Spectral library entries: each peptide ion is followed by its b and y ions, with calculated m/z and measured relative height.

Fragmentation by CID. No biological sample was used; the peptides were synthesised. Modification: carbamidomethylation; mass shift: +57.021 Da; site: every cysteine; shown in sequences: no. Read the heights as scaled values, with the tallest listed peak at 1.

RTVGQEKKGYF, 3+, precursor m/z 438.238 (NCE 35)
* 129.58|0.06 <b2++>
* 166.09|0.39 <y1>
* 179.12|0.01 <b3++>
* 207.63|0.01 <b4++>
* 257.64|0.02 <y4++>
* 258.16|0.08 <b2>
* 271.66|0.01 <b5++>
* 321.68|0.19 <y5++>
* 329.15|0.13 <y2>
* 336.18|0.02 <b6++>
* 357.22|0.27 <b3>
* 386.17|0.06 <y3>
* 386.21|0.06 <y6++>
* 400.22|0.01 <b7++>
* 414.25|0.36 <b4>
* 450.23|0.01 <y7++>
* 464.27|0.17 <b8++>
* 478.75|0.10 <y8++>
* 492.78|0.17 <b9++>
* 514.27|0.19 <y4>
* 528.28|0.03 <y9++>
* 542.30|0.30 <b5>
* 574.31|1.00 <b10++>
* 578.80|0.08 <y10++>
* 642.36|0.20 <y5>
* 671.35|0.29 <b6>
* 771.40|0.13 <y6>
* 799.44|0.09 <b7>
* 899.46|0.01 <y7>
* 927.54|0.01 <b8>
* 956.48|0.01 <y8>
* 984.56|0.01 <b9>
* 1055.55|0.01 <y9>
* 1156.60|0.01 <y10>

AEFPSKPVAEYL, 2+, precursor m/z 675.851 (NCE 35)
* 201.09|0.06 <b2>
* 295.17|0.49 <y2>
* 348.16|0.23 <b3>
* 379.20|0.01 <b7++>
* 410.23|0.01 <y7++>
* 424.21|0.04 <y3>
* 428.73|0.01 <b8++>
* 445.21|0.03 <b4>
* 464.25|0.01 <b9++>
* 495.24|0.07 <y4>
* 502.28|0.15 <y9++>
* 528.77|0.09 <b10++>
* 532.24|0.03 <b5>
* 575.81|1.00 <y10++>
* 610.30|0.66 <b11++>
* 640.33|0.02 <y11++>
* 660.34|0.09 <b6>
* 691.37|0.09 <y6>
* 757.39|0.01 <b7>
* 819.46|0.02 <y7>
* 856.46|0.17 <b8>
* 906.49|0.03 <y8>
* 927.49|0.15 <b9>
* 1003.55|0.57 <y9>
* 1056.54|0.89 <b10>
* 1150.61|0.07 <y10>
* 1219.60|0.04 <b11>

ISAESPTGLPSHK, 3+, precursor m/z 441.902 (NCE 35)
* 142.59|0.01 <y2++>
* 147.11|0.01 <y1>
* 186.11|0.01 <y3++>
* 201.12|0.12 <b2>
* 234.63|0.02 <y4++>
* 272.16|0.01 <b3>
* 284.17|0.01 <y2>
* 291.17|0.01 <y5++>
* 319.68|0.01 <y6++>
* 370.21|0.01 <y7++>
* 371.20|0.01 <y3>
* 401.20|0.01 <b4>
* 418.73|0.03 <y8++>
* 462.25|0.06 <y9++>
* 468.26|0.12 <y4>
* 488.24|0.01 <b5>
* 526.77|0.04 <y10++>
* 562.29|1.00 <y11++>
* 581.34|0.01 <y5>
* 585.29|0.01 <b6>
* 589.30|0.01 <b12++>
* 605.81|0.41 <y12++>
* 638.36|0.03 <y6>
* 686.34|0.01 <b7>
* 739.41|0.01 <y7>
* 743.36|0.04 <b8>
* 836.46|0.02 <y8>
* 856.44|0.01 <b9>
* 923.49|0.01 <y9>
* 953.49|0.01 <b10>
* 1040.53|0.01 <b11>
* 1052.54|0.01 <y10>

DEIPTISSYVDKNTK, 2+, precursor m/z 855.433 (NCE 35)
* 245.08|0.03 <b2>
* 248.16|0.01 <y2>
* 358.16|0.03 <b3>
* 362.20|0.04 <y3>
* 434.23|0.01 <y7++>
* 455.21|0.01 <b4>
* 490.30|0.12 <y4>
* 521.26|0.01 <y9++>
* 556.26|0.02 <b5>
* 577.81|0.05 <y10++>
* 605.33|0.05 <y5>
* 669.35|0.08 <b6>
* 674.84|0.01 <b12++>
* 676.86|1.00 <y12++>
* 704.39|0.05 <y6>
* 733.40|0.17 <y13++>
* 756.38|0.02 <b7>
* 782.38|0.01 <b14++>
* 797.92|0.20 <y14++>
* 843.41|0.01 <b8>
* 867.46|0.05 <y7>
* 954.49|0.10 <y8>
* 1006.47|0.03 <b9>
* 1041.52|0.35 <y9>
* 1105.54|0.02 <b10>
* 1154.61|0.07 <y10>
* 1220.57|0.03 <b11>
* 1255.65|0.04 <y11>
* 1348.66|0.01 <b12>
* 1352.71|0.36 <y12>
* 1462.71|0.01 <b13>
* 1465.79|0.01 <y13>
* 1563.75|0.01 <b14>

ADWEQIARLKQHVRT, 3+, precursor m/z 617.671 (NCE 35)
* 187.07|0.03 <b2>
* 256.65|0.03 <y4++>
* 276.17|0.03 <y2>
* 320.68|0.01 <y5++>
* 373.15|0.08 <b3>
* 375.24|0.06 <y3>
* 384.73|0.03 <y6++>
* 441.27|0.07 <y7++>
* 485.74|0.17 <b8++>
* 502.19|0.10 <b4>
* 512.29|0.24 <y4>
* 519.32|0.20 <y8++>
* 542.28|0.05 <b9++>
* 554.84|0.36 <y9++>
* 606.33|0.07 <b10++>
* 611.38|0.24 <y10++>
* 630.25|0.04 <b5>
* 640.35|0.46 <y5>
* 670.36|0.15 <b11++>
* 675.41|1.00 <y11++>
* 738.89|0.07 <b12++>
* 739.93|0.55 <y12++>
* 743.34|0.04 <b6>
* 768.45|0.08 <y6>
* 788.42|0.07 <b13++>
* 814.37|0.03 <b7>
* 832.97|0.75 <y13++>
* 866.47|0.07 <b14++>
* 881.53|0.06 <y7>
* 890.48|0.14 <y14++>
* 970.47|0.05 <b8>
* 1083.56|0.11 <b9>
* 1211.65|0.05 <b10>
* 1339.71|0.01 <b11>